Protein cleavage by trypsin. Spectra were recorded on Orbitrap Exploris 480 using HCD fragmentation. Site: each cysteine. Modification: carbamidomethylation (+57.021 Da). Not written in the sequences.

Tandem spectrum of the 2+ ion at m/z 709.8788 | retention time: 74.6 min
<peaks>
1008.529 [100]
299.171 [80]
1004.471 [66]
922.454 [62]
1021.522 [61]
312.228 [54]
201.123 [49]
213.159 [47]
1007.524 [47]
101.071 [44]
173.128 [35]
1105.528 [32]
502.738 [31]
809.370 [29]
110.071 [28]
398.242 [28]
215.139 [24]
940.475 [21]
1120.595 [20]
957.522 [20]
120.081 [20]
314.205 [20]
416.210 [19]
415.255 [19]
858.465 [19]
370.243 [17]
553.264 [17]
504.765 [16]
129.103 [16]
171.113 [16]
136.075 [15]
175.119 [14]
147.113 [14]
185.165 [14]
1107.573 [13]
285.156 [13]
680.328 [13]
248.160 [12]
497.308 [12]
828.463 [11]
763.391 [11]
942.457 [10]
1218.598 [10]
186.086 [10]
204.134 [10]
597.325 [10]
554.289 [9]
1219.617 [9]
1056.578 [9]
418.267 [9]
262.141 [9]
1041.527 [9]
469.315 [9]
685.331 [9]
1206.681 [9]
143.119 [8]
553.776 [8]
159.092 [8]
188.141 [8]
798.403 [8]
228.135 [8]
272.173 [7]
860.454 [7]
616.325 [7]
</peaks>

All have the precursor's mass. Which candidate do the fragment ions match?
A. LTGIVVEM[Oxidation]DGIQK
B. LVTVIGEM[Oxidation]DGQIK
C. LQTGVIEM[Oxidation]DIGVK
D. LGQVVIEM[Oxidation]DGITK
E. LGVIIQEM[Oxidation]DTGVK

Answer: D
Matched b and y ions per candidate: 2 for A, 3 for B, 1 for C, 12 for D and 2 for E.

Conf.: 99%
Peak labels: 147.113 y1 | 248.160 y2 | 418.267 y4 | 680.328 y6 | 809.370 y7 | 922.454 y8 | 1021.522 y9 | 1120.595 y10 | 171.113 b2 | 299.171 b3 | 398.242 b4 | 497.308 b5 | 129.103 y1-H2O | 616.325 y6-CH4SO | 957.522 y9-CH4SO | 143.119 a2 | 370.243 a4 | 469.315 a5 | 285.156 internal-GQV | 312.228 internal-VVI | 101.071 imm. Q
Probable co-eluting peptide: SLITPEM[Oxidation]QAAVDK, charge 2, m/z 709.86; its peaks: 201.123 b2 | 262.141 y2 | 314.205 b3 | 415.255 b4 | 1004.471 y9 | 1218.598 y11